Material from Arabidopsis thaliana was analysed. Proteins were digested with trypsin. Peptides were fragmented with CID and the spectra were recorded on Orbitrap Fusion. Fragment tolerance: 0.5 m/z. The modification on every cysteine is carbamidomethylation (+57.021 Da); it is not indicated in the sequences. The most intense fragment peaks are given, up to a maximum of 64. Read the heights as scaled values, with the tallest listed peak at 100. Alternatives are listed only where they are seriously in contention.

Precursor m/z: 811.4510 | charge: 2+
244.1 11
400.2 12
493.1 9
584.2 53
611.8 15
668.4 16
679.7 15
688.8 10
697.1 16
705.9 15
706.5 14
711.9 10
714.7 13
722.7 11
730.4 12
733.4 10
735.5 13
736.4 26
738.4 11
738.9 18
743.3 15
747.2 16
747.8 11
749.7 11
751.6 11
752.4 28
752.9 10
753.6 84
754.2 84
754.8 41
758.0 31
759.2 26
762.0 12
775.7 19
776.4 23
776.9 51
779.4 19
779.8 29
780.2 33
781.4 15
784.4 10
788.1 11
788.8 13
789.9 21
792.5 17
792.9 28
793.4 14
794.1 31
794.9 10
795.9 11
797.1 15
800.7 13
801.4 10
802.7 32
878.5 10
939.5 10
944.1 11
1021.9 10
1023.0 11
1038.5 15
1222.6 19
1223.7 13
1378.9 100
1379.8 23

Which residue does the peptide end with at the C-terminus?
K (lysine).

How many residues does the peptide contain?
A total of 15 residues.

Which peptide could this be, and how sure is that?
VSNVPSNQLVPKDPK 99%

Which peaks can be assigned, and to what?
244.1 y2 | 1222.6 y11 | 611.8 y11²⁺ | 762.0 y14²⁺ | 400.2 b4 | 939.5 b9 | 1378.9 b13 | 779.4 y7-NH3 | 584.2 y5 or b6 | 1038.5 y9 or b10 | 802.7 parent-H2O²⁺ | 1223.7 y11 isotope | 1379.8 b13 isotope

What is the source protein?
Calcium-binding EF hand family protein (AN1_LOCUS2300, A0A654ECX6), residues 269 to 283 (not unique: other genes encoding it, 4).

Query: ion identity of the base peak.
The ion observed at m/z 1378.9 is b13. It represents the first 13 residues (VSNVPSNQLVPKD), charge 1+.

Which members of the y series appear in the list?
y2, y11 and y14.